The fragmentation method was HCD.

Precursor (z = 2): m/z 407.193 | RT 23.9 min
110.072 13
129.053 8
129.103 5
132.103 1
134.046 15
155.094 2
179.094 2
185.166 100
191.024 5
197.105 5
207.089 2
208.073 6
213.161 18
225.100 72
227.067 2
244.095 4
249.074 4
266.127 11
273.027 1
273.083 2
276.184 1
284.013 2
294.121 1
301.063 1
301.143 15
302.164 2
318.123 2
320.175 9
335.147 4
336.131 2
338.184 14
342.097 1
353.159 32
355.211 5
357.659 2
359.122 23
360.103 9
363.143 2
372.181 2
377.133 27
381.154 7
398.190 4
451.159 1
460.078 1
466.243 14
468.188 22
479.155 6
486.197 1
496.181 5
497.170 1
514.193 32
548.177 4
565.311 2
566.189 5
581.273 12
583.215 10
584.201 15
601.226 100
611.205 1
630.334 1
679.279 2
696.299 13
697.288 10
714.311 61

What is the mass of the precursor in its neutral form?
812.371 Da, obtained as 2 × (m/z − 1.00728).

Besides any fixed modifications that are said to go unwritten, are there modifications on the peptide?
None to report.

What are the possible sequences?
{"VLSHQDD": "99%"}

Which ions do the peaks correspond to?
| m/z | ion |
|---|---|
| 110.072 | Imm-H |
| 134.046 | y1+ |
| 185.166 | a2+ |
| 197.105 | internal SH-CO |
| 207.089 | internal SH-H2O |
| 213.161 | b2+ |
| 225.100 | internal SH |
| 244.095 | internal QD |
| 249.074 | y2+ |
| 266.127 | internal HQ |
| 320.175 | internal LSH-H2O |
| 335.147 | internal SHQ-H2O |
| 338.184 | internal LSH |
| 353.159 | internal SHQ |
| 357.659 | y6++ |
| 359.122 | y3-H2O+ |
| 360.103 | y3-NH3+ |
| 377.133 | y3+ |
| 381.154 | internal HQD |
| 398.190 | parent-H2O++ |
| 466.243 | internal LSHQ |
| 468.188 | internal SHQD |
| 496.181 | y4-H2O+ |
| 497.170 | y4-NH3+ |
| 514.193 | y4+ |
| 565.311 | b5+ |
| 583.215 | y5-H2O+ |
| 584.201 | y5-NH3+ |
| 601.226 | y5+ |
| 696.299 | y6-H2O+ |
| 697.288 | y6-NH3+ |
| 714.311 | y6+ |

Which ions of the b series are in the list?
b2 and b5.

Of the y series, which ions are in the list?
y1, y2, y3, y4, y5 and y6.

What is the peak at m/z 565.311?
m/z: 565.311 | Ion: b5+ | Description: the first 5 residues (VLSHQ), charge 1+

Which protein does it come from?
Cullin-5 (CUL5, Q93034), residues 80 to 86.